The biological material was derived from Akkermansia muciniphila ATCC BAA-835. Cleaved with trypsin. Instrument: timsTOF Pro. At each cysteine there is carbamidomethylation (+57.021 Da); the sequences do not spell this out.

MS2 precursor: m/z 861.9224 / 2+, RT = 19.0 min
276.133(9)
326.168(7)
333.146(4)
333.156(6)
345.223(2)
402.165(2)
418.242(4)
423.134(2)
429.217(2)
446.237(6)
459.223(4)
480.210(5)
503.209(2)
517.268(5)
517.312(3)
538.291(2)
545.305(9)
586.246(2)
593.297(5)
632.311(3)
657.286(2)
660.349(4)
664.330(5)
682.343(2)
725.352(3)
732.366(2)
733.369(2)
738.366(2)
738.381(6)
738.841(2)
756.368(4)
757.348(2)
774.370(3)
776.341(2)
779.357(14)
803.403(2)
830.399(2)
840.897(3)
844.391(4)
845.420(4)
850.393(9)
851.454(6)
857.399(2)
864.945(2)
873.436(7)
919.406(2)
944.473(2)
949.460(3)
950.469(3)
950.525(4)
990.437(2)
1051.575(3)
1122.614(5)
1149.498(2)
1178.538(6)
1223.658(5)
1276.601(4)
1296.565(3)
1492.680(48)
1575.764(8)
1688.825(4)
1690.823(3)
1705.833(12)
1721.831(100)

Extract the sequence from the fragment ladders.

In neutral form, the 2+ precursor at m/z 861.9224 has a mass of 1721.830 Da.

y series, C-terminal residue first, counted from water plus a proton (19.018):
y ion 480.210: +461.192 = a gap, not read here
y ion 593.297: +113.087 = L/I
y ion 664.330: +71.033 = A
y ion 779.357: +115.027 = perhaps D
y ion 850.393: +71.036 = A
y ion 949.460: +99.067 = V
y ion 1178.538: +229.078 = possibly D + N
y ion 1575.764: +397.226 = a gap, not read here
From the last y ion to the whole peptide (MH+): 147.07 = F

b series, read from the N-terminus, starting from a proton (1.007):
b2 276.133: +275.126 = possibly F + Q, or K + M(+15.99)
b3 333.156: +57.023 = G
b4 446.237: +113.081 = L/I
b5 545.305: +99.068 = V
b7 774.370: +229.065 = possibly D + N
b8 873.436: +99.066 = V
b9 944.473: +71.037 = A

b 276.133 plus y 1575.764 differs from the neutral mass plus two protons by 128.05 = Q

Combined: FQGLV[gap 229.065]VA[gap 115.027]AL[gap 461.192]. These steps give only the mass of each gap. I and L are not distinguished.

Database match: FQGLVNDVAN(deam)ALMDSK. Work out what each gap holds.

Gap 229.065 -> ND (229.070)
Gap 115.027 -> N(deam) (115.027)
Gap 461.192 -> MDSK (461.194)
Total: 1721.829 Da calculated, 1721.830 Da from the precursor.

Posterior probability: 0.99
Peak annotations: {"480.210": "y4", "593.297": "y5", "664.330": "y6", "779.357": "y7", "850.393": "y8", "949.460": "y9", "1178.538": "y11", "1575.764": "y15", "276.133": "b2", "333.156": "b3", "446.237": "b4", "545.305": "b5", "774.370": "b7", "873.436": "b8", "944.473": "b9", "756.368": "b7-18", "757.348": "b7-17", "418.242": "a4", "517.312": "a5", "950.469": "y9 isotope"}